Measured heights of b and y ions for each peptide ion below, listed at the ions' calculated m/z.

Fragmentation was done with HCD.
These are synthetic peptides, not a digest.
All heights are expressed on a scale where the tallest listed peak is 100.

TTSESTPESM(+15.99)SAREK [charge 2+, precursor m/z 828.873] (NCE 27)
419.177 (10) b4,
619.788 (10) y11(2+),
727.825 (50) y13(2+),
1050.488 (100) y9,
1151.536 (20) y10,
1238.568 (20) y11

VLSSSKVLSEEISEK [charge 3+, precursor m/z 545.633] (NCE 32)
147.113 (11) y1,
213.160 (28) b2,
276.155 (5) y2,
300.192 (2) b3,
363.187 (18) y3,
476.271 (10) y4,
581.322 (12) y10(2+),
602.351 (13) b6,
605.314 (10) y5,
624.838 (11) y11(2+),
668.354 (13) y12(2+),
701.419 (4) b7,
711.870 (100) y13(2+),
734.357 (8) y6,
768.412 (31) y14(2+),
821.389 (39) y7,
934.473 (55) y8,
1033.541 (29) y9,
1161.636 (3) y10

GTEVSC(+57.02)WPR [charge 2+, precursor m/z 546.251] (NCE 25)
159.076 (16) b2,
175.119 (3) y1,
272.172 (25) y2,
288.119 (28) b3,
309.644 (2) y4(2+),
353.160 (7) y5(2+),
387.187 (9) b4,
402.695 (3) y6(2+),
458.251 (14) y3,
467.216 (5) y7(2+),
474.219 (2) b5,
517.740 (2) y8(2+),
618.282 (21) y4,
634.250 (1) b6,
705.314 (100) y5,
804.382 (50) y6,
820.329 (2) b7,
933.425 (26) y7

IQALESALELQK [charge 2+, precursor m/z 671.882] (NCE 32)
147.113 (7) y1,
242.150 (100) b2,
275.171 (11) y2,
313.187 (61) b3,
388.255 (23) y3,
426.271 (3) b4,
517.298 (19) y4,
555.314 (2) b5,
615.340 (3) y11(2+),
630.382 (15) y5,
642.346 (2) b6,
701.419 (14) y6,
713.383 (2) b7,
788.451 (42) y7,
917.494 (43) y8,
955.509 (3) b9,
1030.578 (36) y9,
1101.615 (95) y10,
1229.674 (4) y11